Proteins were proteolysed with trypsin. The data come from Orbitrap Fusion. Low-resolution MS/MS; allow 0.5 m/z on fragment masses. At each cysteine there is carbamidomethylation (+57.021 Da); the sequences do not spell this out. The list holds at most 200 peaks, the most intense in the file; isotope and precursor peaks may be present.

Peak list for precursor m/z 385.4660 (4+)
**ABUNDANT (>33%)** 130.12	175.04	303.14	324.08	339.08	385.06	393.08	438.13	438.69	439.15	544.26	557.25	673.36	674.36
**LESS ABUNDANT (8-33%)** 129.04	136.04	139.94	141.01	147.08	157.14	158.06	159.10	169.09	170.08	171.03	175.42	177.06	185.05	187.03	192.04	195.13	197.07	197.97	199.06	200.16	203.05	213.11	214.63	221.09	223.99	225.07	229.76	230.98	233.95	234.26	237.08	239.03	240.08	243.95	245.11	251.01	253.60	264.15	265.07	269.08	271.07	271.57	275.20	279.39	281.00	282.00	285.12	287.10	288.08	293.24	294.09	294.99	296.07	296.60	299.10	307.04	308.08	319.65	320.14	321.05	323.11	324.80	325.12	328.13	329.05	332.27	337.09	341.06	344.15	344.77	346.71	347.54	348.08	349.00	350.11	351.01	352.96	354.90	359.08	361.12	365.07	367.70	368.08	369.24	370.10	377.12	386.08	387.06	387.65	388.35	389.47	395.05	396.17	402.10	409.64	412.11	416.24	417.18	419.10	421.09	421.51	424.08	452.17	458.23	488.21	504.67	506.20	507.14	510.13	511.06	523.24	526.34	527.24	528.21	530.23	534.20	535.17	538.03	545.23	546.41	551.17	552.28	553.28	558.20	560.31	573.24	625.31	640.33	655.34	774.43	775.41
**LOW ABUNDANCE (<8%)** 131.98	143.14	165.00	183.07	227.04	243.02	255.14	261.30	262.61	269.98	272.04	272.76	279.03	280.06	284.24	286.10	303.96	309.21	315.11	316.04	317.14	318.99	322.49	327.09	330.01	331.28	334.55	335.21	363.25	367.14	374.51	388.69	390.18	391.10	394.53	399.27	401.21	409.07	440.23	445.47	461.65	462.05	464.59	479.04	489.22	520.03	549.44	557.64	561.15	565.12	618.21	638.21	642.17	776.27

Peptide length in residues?
The peptide is 12 residues long.

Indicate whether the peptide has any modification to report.
None to report.

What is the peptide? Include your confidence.
WHNLLTTEQLKR
Conf.: very high
Next best: nothing close

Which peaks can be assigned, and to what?
m/z 175.04: y1
m/z 296.07: a2
m/z 303.14: y2
m/z 324.08: b2
m/z 416.24: y3
m/z 417.18: y3+i
m/z 438.13: b3
m/z 438.69: y7^2
m/z 544.26: y4
m/z 545.23: y4+i
m/z 551.17: b4
m/z 673.36: y5
m/z 774.43: y6
m/z 775.41: y6+i

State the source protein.
Sulfotransferase (Tery_2110, Q113H8), residues 254 to 265.